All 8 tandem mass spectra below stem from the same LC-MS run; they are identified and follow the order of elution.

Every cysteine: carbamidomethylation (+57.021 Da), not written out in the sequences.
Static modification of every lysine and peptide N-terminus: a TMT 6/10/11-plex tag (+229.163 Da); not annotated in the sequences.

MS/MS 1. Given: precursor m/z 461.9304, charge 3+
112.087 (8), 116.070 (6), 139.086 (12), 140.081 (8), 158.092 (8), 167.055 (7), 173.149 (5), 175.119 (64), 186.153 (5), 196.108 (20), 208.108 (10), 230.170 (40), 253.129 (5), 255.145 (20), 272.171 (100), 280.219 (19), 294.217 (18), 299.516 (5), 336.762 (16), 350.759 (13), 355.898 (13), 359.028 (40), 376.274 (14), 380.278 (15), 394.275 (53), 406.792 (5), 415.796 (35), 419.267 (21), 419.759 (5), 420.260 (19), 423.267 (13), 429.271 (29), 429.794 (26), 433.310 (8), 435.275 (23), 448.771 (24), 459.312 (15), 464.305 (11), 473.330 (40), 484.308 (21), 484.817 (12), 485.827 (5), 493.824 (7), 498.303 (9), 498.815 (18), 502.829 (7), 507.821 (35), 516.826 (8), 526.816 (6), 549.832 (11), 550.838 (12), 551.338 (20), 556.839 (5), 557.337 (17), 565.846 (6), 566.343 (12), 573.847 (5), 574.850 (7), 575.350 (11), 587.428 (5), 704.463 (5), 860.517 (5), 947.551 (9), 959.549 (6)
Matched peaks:
112.087,immonium R-NH3
158.092,y1-NH3
175.119,y1
230.170,cleaved tag
255.145,y2-NH3
272.171,y2
294.217,b1++
350.759,b2++
394.275,b3++
429.271,parent-H3PO4+++
429.794,b4++
464.305,b5-H2O++
507.821,b6-H3PO4++
587.428,b1
Interpretation: KLSASS[Phospho]PR (confidence 0.90); or KLSAS[Phospho]SPR (confidence 0.10)
Elemental formula: C51[13C]8H105N14[15N]2O19P; Calculated mass: 1382.7689 Da; Error: +0.4 ppm; Backbone bonds with an ion: 6 of 7; From protein: Zinc finger MYND domain-containing protein 11 (ZMYND11, Q15326); Residues whose order the peaks leave open: S5-S6

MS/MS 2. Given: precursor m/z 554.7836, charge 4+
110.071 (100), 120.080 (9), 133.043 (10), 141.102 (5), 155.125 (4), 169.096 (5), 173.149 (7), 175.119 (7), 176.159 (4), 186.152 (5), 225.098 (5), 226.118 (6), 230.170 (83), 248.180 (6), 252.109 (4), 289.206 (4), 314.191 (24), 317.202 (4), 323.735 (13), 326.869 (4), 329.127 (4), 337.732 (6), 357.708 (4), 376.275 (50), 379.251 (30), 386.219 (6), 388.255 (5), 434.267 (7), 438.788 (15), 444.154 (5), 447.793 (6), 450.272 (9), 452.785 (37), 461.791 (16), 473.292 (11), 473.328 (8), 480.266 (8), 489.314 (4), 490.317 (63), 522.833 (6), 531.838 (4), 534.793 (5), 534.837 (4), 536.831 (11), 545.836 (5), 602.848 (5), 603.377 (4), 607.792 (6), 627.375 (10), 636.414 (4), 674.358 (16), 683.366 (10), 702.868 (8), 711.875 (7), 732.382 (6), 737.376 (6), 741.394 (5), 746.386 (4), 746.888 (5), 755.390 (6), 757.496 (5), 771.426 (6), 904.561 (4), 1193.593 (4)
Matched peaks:
110.071,immonium H
120.080,immonium F
133.043,immonium C(cam)
141.102,int(PA-CO)
169.096,int(PA)
225.098,int(SH)
230.170,cleaved tag
252.109,int(HN)
289.206,a1
314.191,y3++
317.202,b1
329.127,int(PAC)
337.732,b2++
357.708,y4++
376.275,y1
379.251,b3-H3PO4++
386.219,y5++
444.154,int(PACD)
452.785,b4-H3PO4++
473.292,y2-NH3
490.317,y2
536.831,b6-H3PO4++
607.792,y9++
627.375,y3
674.358,b8-H3PO4++
702.868,b9-H3PO4++
746.386,b10-H3PO4++
746.888,b10-H3PO4++ isotope
757.496,b3-H3PO4
771.426,y5
904.561,b4-H3PO4
Interpretation: SKT[Phospho]FPACDGSHNK (confidence 0.98)
Elemental formula: C84[13C]12H154N22[15N]3O30PS; Calculated mass: 2215.1065 Da; Error: -0.6 ppm; Backbone bonds with an ion: 8 of 12; From protein: CDGSH iron-sulfur domain-containing protein 2 (CISD2, Q8N5K1); Residues whose order the peaks leave open: T3-F4, P5-D8

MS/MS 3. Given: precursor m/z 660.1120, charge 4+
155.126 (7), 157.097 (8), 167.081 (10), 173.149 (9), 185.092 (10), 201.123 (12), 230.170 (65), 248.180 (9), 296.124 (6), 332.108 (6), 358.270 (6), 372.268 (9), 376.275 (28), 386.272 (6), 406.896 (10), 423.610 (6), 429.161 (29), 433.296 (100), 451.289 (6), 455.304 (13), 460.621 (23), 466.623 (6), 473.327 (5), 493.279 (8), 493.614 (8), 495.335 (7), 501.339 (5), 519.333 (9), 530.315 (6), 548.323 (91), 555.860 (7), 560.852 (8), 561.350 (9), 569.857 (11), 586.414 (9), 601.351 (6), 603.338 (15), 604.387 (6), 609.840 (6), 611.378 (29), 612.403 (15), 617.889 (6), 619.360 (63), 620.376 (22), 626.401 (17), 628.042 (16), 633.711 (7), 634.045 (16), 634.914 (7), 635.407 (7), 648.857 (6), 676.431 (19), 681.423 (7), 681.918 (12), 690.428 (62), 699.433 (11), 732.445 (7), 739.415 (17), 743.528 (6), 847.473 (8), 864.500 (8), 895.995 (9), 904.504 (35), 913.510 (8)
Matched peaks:
157.097,int(PS-CO)
167.081,int(PS-H2O)
185.092,int(PS)
230.170,cleaved tag
332.108,int(SED)
372.268,b2++
376.275,y1
386.272,b1
429.161,int(PSED)
433.296,y2
455.304,b4-H3PO4++
493.279,b8+++
493.614,b8+++ isotope
519.333,b5-H3PO4++
530.315,y3-H2O
548.323,y3
569.857,b6-H3PO4++
601.351,y4-H2O
609.840,b6-H2O++
619.360,y4
626.401,b7-H3PO4++
690.428,b8-H3PO4++
732.445,y5
739.415,b8++
743.528,b2
847.473,y6
904.504,b12-H3PO4++
Interpretation: RKPS[Phospho]QTLQPSEDLADGK (confidence 0.98)
Elemental formula: C102[13C]12H193N27[15N]3O38P; Calculated mass: 2636.4143 Da; Error: +1.7 ppm; Backbone bonds with an ion: 9 of 16; From protein: PR domain zinc finger protein 2 (PRDM2, Q13029); Residues whose order the peaks leave open: P3-Q8, P9-E11

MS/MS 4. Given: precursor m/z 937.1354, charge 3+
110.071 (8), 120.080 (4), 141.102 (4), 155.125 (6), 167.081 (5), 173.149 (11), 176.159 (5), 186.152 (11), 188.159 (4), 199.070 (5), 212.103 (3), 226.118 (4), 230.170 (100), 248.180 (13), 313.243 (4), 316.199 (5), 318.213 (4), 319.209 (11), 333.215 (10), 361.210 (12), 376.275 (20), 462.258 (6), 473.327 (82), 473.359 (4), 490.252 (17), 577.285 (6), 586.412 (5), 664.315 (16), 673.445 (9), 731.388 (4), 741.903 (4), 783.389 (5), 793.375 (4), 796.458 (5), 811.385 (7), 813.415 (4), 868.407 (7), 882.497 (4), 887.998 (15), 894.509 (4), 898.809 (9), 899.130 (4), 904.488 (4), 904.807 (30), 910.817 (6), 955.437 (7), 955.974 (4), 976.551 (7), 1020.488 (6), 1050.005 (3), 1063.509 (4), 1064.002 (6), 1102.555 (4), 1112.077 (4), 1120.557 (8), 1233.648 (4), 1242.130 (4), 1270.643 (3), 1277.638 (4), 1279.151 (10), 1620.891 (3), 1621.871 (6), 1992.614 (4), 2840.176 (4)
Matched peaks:
120.080,immonium F
230.170,cleaved tag
333.215,a1
361.210,b1
376.275,y1
462.258,a2
473.327,y2
490.252,b2
577.285,b3
586.412,y3
664.315,b4
673.445,y4
783.389,a5
793.375,b5-H2O
811.385,b5
868.407,b6
887.998,y12++
976.551,y7
1063.509,b16-H3PO4++
1064.002,b16-H3PO4++ isotope
1233.648,y9
Interpretation: MESSFGS[Phospho]PSKQESSESLPK (confidence 0.85); or MESSFGSPS[Phospho]KQESSESLPK (confidence 0.10)
Elemental formula: C109[13C]12H197N25[15N]3O43PS; Calculated mass: 2808.3861 Da; Error: -0.6 ppm; Backbone bonds with an ion: 13 of 18; From protein: Activating transcription factor 7-interacting protein 1 (ATF7IP, Q6VMQ6); Residues whose order the peaks leave open: P8-K10, Q11-E12, S13-E15

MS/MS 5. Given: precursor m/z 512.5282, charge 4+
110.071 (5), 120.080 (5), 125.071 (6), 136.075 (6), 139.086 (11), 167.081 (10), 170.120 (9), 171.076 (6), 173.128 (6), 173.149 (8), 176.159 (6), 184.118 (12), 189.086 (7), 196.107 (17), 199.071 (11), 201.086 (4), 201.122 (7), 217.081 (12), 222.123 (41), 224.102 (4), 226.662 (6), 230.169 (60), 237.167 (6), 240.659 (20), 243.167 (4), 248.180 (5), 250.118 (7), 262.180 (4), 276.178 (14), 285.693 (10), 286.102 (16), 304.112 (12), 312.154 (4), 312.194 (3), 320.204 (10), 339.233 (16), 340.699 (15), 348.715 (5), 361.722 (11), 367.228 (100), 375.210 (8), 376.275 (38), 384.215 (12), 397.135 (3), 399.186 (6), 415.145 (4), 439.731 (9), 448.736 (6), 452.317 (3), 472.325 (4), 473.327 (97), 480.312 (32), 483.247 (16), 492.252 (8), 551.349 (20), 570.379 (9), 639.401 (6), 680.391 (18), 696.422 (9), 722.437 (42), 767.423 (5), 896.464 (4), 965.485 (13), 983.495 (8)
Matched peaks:
110.071,immonium H
173.128,int(SL-CO)
184.118,b1++
189.086,int(ES-CO)
199.071,int(ES-H2O)
201.086,int(AE)
201.122,int(SL)
217.081,int(ES)
230.169,cleaved tag
237.167,y2++
240.659,b2++
276.178,b3++
285.693,y3++
286.102,int(SES-H2O)
304.112,int(SES)
320.204,y4-H3PO4++
339.233,a1
340.699,b4++
367.228,b1
375.210,b5-H2O++
376.275,y1
384.215,b5++
439.731,b6-H2O++
448.736,b6++
452.317,a2
473.327,y2
480.312,b2
483.247,b7-H2O++
492.252,b7++
551.349,b3
570.379,y3
639.401,y4-H3PO4
680.391,b4
767.423,b5
896.464,b6
965.485,b7-H2O
983.495,b7
Interpretation: HLAESESLLTS[Phospho]PPK (confidence 0.98)
Elemental formula: C82[13C]8H150N19[15N]2O30P; Calculated mass: 2046.0804 Da; Error: +1.6 ppm; Backbone bonds with an ion: 10 of 13; From protein: E3 ubiquitin-protein ligase TRIP12 (TRIP12, Q14669); Residues whose order the peaks leave open: L8-S11

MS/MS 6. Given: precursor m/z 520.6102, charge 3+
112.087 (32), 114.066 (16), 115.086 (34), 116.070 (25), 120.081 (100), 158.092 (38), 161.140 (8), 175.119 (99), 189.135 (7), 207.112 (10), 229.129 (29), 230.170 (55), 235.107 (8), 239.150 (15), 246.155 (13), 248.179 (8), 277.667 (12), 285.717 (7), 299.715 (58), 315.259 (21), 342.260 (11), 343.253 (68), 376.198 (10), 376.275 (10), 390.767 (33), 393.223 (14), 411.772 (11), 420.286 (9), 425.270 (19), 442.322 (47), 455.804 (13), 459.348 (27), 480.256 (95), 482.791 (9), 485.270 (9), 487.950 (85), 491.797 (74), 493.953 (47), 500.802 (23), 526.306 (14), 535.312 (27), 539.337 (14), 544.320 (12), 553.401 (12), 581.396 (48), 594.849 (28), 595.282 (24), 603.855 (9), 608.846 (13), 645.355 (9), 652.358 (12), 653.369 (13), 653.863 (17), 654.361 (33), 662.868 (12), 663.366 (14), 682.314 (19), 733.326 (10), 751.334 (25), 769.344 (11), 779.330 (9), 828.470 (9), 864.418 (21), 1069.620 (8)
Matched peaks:
112.087,immonium R-NH3
120.081,immonium F
158.092,y1-NH3
175.119,y1
207.112,int(SF-CO)
229.129,y2-NH3
230.170,cleaved tag
235.107,int(SF)
246.155,y2
299.715,b3++
315.259,a1
343.253,b1
376.198,y3-NH3
390.767,b5-H3PO4++
393.223,y3
442.322,b2
480.256,y4
487.950,parent-H3PO4+++
491.797,b7-H3PO4++
535.312,b8-H3PO4++
581.396,b3-NH3
595.282,y5
608.846,b9-H3PO4++
682.314,y6
751.334,y7-H3PO4
864.418,y8-H3PO4
1069.620,b8-H3PO4
Interpretation: LVRLS[Phospho]SDSFAR (confidence 0.98)
Elemental formula: C62[13C]4H112N18[15N]O22P; Calculated mass: 1558.8071 Da; Error: +1.0 ppm; Backbone bonds with an ion: 9 of 10; From protein: Bcl-2-like protein 12 (BCL2L12, Q9HB09); Residues whose order the peaks leave open: L4-S5

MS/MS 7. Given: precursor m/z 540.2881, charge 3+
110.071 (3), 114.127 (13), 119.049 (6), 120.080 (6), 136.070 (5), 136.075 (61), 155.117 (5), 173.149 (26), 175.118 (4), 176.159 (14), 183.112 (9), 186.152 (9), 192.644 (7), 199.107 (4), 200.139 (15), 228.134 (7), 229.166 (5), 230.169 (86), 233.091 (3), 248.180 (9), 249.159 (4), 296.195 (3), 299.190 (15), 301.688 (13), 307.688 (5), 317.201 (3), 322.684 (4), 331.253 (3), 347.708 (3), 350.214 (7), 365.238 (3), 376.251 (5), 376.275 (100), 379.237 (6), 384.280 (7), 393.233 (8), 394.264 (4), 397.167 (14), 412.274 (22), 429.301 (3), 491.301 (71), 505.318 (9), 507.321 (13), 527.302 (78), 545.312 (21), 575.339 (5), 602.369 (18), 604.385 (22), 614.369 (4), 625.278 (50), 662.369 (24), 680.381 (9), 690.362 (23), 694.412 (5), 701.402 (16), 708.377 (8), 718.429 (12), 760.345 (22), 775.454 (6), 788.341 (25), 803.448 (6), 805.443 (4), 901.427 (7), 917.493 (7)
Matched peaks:
136.075,immonium Y
200.139,int(LN-CO)
228.134,int(LN)
230.169,cleaved tag
376.275,y1
397.167,b1
412.274,b2-H3PO4
491.301,y2
527.302,b3-H3PO4
604.385,y3
625.278,b3
690.362,b4-H3PO4
701.402,y4-NH3
718.429,y4
760.345,a4
788.341,b4
803.448,b5-H3PO4
901.427,b5
917.493,b6-H3PO4
Interpretation: S[Phospho]LDYLNLDK (confidence 0.99)
Elemental formula: C64[13C]8H118N13[15N]2O24P; Calculated mass: 1617.8421 Da; Error: +0.2 ppm; Backbone bonds with an ion: 7 of 8; From protein: Macrophage immunometabolism regulator (MACIR, Q96GV9); Residues whose order the peaks leave open: L2-D3

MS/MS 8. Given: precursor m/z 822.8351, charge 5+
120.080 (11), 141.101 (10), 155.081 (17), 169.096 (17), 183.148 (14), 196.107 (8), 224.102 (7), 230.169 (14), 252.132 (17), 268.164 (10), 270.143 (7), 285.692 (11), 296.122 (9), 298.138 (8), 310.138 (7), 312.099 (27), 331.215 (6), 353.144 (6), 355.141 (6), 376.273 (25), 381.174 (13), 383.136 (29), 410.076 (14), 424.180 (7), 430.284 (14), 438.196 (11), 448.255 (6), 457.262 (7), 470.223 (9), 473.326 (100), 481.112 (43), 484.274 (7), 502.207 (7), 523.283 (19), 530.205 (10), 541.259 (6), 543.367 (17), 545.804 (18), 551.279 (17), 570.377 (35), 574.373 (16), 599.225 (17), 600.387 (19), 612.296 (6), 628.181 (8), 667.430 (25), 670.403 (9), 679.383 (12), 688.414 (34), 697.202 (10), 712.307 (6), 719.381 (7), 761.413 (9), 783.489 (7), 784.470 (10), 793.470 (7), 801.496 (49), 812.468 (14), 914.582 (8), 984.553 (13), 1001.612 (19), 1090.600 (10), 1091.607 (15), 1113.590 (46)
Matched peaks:
230.169,cleaved tag
252.132,int(PAT-H2O)
268.164,int(LGP)
270.143,int(PAT)
285.692,y3++
298.138,int(AEP)
310.138,int(PPD)
331.215,b1
376.273,y1
381.174,int(APPD)
430.284,b2
438.196,int(PPDAG)
470.223,int(PATAE)
473.326,y2
541.259,int(PATAEA)
543.367,b3
545.804,y9-H3PO4++
551.279,int(PPDAGL)
570.377,y3
600.387,b4
667.430,y4
679.383,y12-H3PO4++
784.470,a6
793.470,y6-H3PO4
812.468,b6
984.553,b8
1090.600,y9-H3PO4
1113.590,b9
Interpretation: TVLGPDTAEPATAEAAVAPPDAGLPLPGLPAEGS[Phospho]PPPK (confidence 0.90)
Elemental formula: C176[13C]8H296N41[15N]2O60P; Calculated mass: 4109.1379 Da; Error: +0.3 ppm; Backbone bonds with an ion: 11 of 37; From protein: A-kinase anchor protein 1, mitochondrial (AKAP1, Q92667); Residues whose order the peaks leave open: P5-D6, T7-A8, P10-S34

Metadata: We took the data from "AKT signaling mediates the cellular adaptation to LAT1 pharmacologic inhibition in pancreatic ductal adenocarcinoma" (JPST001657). The biological source of the sample is Homo sapiens. Enzyme: trypsin. The mass spectrometer used for acquisition was Q Exactive.